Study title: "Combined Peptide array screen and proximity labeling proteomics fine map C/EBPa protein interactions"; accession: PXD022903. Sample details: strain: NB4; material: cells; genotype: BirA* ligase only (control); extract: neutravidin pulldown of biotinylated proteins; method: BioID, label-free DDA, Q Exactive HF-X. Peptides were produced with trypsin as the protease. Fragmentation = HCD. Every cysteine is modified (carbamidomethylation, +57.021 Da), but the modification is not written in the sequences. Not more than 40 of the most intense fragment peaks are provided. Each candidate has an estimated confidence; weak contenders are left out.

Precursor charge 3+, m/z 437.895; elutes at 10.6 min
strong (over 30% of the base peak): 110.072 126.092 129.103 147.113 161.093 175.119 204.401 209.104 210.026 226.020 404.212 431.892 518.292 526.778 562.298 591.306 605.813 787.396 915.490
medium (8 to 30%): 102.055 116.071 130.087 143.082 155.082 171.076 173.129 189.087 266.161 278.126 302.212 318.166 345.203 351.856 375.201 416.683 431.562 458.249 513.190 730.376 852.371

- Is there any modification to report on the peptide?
  No.

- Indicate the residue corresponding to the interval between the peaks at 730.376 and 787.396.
  Spacing 57.020 -> glycine (G), residue mass 57.021.

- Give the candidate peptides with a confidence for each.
  TSAHKGPDETLR
Confidence: confident, 99%
Other contenders: none

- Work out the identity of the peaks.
  y1 (175.119), y4 (518.292), y6 (730.376), y7 (787.396), y8 (915.490), y8++ (458.249), y9++ (526.778), y10++ (562.298), y10+++ (375.201), y11++ (605.813), y11+++ (404.212), b2 (189.087), b2-H2O (171.076), a2 (161.093), prec-H2O+++ (431.892), internal-GP (155.082), internal-AH (209.104), internal-HK (266.161), Imm-E (102.055), Imm-H (110.072)